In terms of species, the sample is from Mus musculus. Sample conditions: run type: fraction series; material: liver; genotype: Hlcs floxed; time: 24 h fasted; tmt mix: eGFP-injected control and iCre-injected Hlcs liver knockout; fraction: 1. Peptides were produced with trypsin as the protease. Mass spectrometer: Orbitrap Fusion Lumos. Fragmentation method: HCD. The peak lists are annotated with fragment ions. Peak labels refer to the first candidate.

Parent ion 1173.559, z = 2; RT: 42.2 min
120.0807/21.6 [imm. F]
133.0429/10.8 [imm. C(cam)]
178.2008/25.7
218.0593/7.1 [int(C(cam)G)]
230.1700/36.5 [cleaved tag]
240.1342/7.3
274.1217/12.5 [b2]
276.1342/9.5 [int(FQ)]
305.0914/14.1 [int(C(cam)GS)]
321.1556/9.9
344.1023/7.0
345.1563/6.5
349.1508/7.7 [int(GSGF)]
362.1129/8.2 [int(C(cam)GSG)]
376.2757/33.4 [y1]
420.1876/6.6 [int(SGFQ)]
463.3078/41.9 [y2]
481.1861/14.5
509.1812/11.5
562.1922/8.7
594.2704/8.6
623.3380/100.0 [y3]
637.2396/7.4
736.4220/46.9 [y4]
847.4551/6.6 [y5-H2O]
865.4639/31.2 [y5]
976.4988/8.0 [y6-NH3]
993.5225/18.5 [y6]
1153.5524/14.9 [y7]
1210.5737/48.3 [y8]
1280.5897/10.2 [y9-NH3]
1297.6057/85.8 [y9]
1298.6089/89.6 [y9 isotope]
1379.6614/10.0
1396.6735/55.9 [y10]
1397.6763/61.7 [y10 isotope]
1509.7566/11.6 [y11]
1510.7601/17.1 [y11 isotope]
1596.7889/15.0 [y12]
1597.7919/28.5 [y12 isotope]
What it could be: {"LC(cam)GSGFQSIVSGC(cam)QEIC(cam)SK(tmt)": 0.99}
Calculated mass: 2345.1017 Da | Bonds covered: 13 of 18 | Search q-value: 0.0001 | Protein: 3-ketoacyl-CoA thiolase, mitochondrial (Acaa2, Q8BWT1) | Position in protein: 91-109 | Protein's organism: Mus musculus